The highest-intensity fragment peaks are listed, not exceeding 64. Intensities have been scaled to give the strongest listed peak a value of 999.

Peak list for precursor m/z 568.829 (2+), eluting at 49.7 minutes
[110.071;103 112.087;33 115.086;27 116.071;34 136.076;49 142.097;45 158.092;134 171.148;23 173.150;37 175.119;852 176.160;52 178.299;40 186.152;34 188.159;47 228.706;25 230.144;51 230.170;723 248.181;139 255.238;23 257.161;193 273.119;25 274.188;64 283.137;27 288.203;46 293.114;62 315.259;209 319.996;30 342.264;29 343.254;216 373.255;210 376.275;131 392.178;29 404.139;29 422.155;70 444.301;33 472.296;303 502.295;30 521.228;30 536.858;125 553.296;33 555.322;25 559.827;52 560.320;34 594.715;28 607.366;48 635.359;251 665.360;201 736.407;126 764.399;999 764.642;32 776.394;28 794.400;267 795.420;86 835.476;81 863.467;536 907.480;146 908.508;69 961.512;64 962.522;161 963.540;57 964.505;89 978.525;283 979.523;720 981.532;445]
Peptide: [TMT6plex]-IEYEVVR 99%
Modifications: a TMT 6/10/11-plex tag on the N-terminus
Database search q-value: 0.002
Precursor neutral mass: 1135.643 Da
Termini: one end was not made by the enzyme
Peak assignments: [(112.087, "immonium R-NH3"), (136.076, "immonium Y"), (158.092, "y1-NH3"), (175.119, "y1"), (230.170, "tag ion"), (257.161, "y2-NH3"), (274.188, "y2"), (293.114, "int EY"), (315.259, "a1"), (343.254, "b1"), (373.255, "y3"), (392.178, "int YEV"), (422.155, "int EYE"), (444.301, "a2"), (472.296, "b2"), (502.295, "y4"), (559.827, "precursor-H2O++"), (560.320, "precursor-NH3++"), (607.366, "a3"), (635.359, "b3"), (665.360, "y5"), (736.407, "a4"), (764.399, "b4"), (776.394, "y6-H2O"), (794.400, "y6"), (835.476, "a5"), (863.467, "b5")]

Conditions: The study covers Homo sapiens and Mus musculus. Conditions of this sample: method: TMT isobaric labelling, high pH reversed-phase fractionation, nanoLC-MS/MS DDA; fraction: fraction 7. For digestion, trypsin was used. Method used for fragmentation: HCD.